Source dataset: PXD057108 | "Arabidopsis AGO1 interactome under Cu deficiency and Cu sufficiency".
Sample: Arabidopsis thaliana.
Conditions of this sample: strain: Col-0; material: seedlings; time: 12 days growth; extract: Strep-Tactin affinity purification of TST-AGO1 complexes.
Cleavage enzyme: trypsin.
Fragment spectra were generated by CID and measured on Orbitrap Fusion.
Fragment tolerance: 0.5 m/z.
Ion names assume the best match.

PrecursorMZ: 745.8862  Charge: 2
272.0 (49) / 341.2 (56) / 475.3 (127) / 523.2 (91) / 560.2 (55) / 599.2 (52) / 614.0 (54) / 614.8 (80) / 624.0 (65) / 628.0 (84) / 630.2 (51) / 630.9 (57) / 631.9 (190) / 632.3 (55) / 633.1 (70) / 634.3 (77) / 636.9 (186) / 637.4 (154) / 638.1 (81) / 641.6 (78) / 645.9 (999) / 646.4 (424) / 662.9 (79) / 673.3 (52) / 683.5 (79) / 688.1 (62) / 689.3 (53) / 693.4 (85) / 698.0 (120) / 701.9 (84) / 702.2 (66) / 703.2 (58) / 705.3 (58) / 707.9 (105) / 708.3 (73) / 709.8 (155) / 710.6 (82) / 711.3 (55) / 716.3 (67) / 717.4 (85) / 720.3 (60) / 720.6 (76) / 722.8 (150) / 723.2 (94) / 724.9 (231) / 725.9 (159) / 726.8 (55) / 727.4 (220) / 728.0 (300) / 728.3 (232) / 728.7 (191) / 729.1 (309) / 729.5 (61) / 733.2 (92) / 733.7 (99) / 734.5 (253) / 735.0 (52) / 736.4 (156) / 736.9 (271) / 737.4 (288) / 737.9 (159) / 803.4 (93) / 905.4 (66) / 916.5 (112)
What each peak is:
mz,ion
475.3,y4
916.5,y8
645.9,y11^2
736.9,p-18^2
Match: AEPNYNLTIRDGK (98%)
Elemental formula: C64H103N19O22 | Calculated mass: 1489.7525 Da | Explained intensity: 18% | Cleavages seen: 3 of 12 | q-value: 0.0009